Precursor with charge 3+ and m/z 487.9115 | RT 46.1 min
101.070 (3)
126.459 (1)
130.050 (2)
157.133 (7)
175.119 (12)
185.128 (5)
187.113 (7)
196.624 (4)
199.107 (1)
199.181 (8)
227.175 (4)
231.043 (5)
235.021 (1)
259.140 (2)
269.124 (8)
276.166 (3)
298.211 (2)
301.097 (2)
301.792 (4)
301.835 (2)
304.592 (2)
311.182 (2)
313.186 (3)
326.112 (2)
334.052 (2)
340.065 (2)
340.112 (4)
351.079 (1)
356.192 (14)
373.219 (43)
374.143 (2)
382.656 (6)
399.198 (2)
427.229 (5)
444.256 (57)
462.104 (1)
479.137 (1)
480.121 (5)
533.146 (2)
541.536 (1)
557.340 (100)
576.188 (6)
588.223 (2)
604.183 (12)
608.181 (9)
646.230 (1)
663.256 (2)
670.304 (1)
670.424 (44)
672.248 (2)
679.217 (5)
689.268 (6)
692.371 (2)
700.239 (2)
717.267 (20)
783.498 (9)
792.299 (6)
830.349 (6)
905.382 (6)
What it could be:
  AC[+305.0682]QALILAPTR | very likely, 90%
Modified residues: glutathionylation on C2
Mass error: +0.8 ppm
Matched intensity: 73%
Backbone bonds with an ion: 9 of 10
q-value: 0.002
Stretches of unproven order: A1-C2
What each peak is: 101.070 imm. Q; 157.133 int(AL-CO); 175.119 y1+; 185.128 int(AL); 187.113 y3++; 199.107 int(PT); 199.181 int(LI-CO); 227.175 int(LI); 259.140 y2-NH3+; 276.166 y2+; 298.211 int(ALI); 313.186 int(QAL); 356.192 y3-NH3+; 373.219 y3+; 427.229 y4-NH3+; 444.256 y4+; 480.121 b2+; 557.340 y5+; 608.181 b3+; 670.424 y6+; 679.217 b4+; 792.299 b5+; 905.382 b6+

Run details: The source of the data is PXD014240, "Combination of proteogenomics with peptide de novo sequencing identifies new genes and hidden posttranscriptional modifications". The sample was taken from Sordaria macrospora. Recorded for this sample: strain: R19027 (wild type); genotype: wild type; genome: PRJNA391581; material: mycelium; time: 7 days; medium: BMM liquid medium; method: trypsin digestion, pH 8. Proteins were digested with trypsin.